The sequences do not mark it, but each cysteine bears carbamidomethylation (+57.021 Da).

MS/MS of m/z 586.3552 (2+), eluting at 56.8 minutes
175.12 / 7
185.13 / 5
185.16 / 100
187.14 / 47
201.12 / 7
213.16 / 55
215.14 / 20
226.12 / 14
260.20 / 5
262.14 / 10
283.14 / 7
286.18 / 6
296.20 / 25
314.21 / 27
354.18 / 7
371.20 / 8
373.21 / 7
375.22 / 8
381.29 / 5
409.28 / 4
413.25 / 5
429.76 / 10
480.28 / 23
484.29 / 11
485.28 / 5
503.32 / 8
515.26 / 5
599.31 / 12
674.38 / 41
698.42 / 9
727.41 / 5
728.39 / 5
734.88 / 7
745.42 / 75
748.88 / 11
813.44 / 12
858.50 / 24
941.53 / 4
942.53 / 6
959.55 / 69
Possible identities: {"LVTLAGNKLDK": "99%"}
Modifications: none; Formula: C52H94N14O16; Calculated mass: 1170.6972 Da; Cleavages seen: 7 of 10; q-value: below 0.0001; Species: Ruegeria pomeroyi; Precursor neutral mass: 1170.696 Da
Peak identities:
* 262.14 = y2
* 375.22 = y3
* 503.32 = y4
* 674.38 = y6
* 745.42 = y7
* 373.21 = y7++
* 858.50 = y8
* 429.76 = y8++
* 959.55 = y9
* 480.28 = y9++
* 213.16 = b2
* 314.21 = b3
* 727.41 = y7-H2O
* 728.39 = y7-NH3
* 941.53 = y9-H2O
* 942.53 = y9-NH3
* 296.20 = b3-H2O
* 409.28 = b4-H2O
* 185.16 = a2
* 185.13 = internal LA
* 187.14 = internal TL-CO
* 201.12 = internal VT
* 215.14 = internal TL
* 286.18 = internal TLA
* 371.20 = internal AGNK

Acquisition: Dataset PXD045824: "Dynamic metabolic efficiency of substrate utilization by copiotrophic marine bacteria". The study covers Alteromonas macleodii and Ruegeria pomeroyi DSS-3. Enzymatic digestion was performed using trypsin. Note that the instrument was Orbitrap Fusion.